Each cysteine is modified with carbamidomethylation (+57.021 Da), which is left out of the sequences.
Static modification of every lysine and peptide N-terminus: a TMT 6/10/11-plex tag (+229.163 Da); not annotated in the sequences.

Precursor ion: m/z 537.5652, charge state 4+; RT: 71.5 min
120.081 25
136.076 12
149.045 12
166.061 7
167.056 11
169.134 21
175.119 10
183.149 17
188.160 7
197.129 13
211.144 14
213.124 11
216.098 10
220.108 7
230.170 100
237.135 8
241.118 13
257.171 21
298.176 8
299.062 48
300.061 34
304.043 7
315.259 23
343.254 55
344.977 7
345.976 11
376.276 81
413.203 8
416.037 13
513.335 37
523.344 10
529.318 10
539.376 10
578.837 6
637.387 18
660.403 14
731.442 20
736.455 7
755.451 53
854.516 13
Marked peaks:
y1 376.276
y2 513.335
y2(2+) 257.171
y3 660.403
y4 731.442
y8(2+) 578.837
b1 343.254
b3 539.376
b5 755.451
b6 854.516
a1 315.259
internal-PV-28 169.134
internal-PL-28 183.149
internal-PV 197.129
internal-PL 211.144
internal-SQ 216.098
internal-VH 237.135
internal-PVT 298.176
internal-PVTD 413.203
immonium F 120.081
whole tag 230.170
Putative IDs: {"LPVTDVHPLSQAFHK": "near certain, 99%"}
Cleavages seen: 9 of 14
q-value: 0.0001
Observed mass: 2146.232 Da
Order not fixed by the main ion series: P2-V3, T4-D5, P8-Q11

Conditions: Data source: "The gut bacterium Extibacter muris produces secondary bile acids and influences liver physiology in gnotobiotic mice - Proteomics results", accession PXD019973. The sample is from Mus musculus. Sample details: material: liver. Cleaved with trypsin. Measured on Q Exactive HF.